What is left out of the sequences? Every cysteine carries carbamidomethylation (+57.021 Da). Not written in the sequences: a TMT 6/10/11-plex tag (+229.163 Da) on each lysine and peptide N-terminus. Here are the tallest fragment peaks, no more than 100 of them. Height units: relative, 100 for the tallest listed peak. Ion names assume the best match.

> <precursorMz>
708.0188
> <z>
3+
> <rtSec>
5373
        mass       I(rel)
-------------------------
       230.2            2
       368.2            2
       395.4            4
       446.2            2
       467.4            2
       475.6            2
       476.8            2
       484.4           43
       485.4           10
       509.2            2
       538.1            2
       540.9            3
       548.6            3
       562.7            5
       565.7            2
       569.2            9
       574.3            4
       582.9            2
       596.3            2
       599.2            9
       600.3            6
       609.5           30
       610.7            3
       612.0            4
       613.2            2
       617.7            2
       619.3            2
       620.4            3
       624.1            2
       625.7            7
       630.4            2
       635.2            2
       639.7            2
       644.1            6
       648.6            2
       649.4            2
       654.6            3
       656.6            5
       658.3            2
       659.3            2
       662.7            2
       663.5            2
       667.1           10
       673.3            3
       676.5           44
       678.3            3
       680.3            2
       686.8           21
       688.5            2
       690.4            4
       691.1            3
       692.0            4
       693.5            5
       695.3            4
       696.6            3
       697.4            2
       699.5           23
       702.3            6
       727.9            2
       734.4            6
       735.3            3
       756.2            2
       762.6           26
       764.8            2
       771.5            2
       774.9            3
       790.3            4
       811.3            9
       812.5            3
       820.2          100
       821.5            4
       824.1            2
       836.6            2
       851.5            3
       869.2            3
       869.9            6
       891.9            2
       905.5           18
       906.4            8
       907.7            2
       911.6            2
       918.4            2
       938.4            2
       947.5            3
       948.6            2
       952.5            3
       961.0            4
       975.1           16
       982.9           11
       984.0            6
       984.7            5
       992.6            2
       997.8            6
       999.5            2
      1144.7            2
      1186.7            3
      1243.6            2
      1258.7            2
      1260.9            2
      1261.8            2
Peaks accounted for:
  599.2 y5+
  811.3 y7+ +PD
  609.5 y10++ +SYR
  667.1 y11++ +N(deam)
  774.9 y13++ +SE
  574.3 b3+ +ASW
  790.3 b5+ +SE
  905.5 b6+ +N(deam)
  762.6 b11++
  820.2 b12++ +D
  569.2 b8-H2O++
  484.4 y4+ or y8++
  906.4 b6+ iso1
Suggested sequence: ASWSEN(deam)SYRPDDVPLR
Confidence in the match: 0.99
Competing matches: -
Matched intensity: 43%
Cleavages seen: 6 of 15
Source protein: CRE-TAG-53 protein (PAPYR_2922, A0ABQ8UND7)
Location: 242-257
Observed mass: 2121.035 Da
Residues whose order the peaks leave open: A1-W3, S4-E5, S7-R9, P10-D11, V13-R16

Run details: Sample organism: Paratrimastix pyriformis. The protein sample was treated with trypsin for digestion. Which instrument and fragmentation? Orbitrap Fusion and CID. Low-resolution MS/MS; allow 0.5 m/z on fragment masses.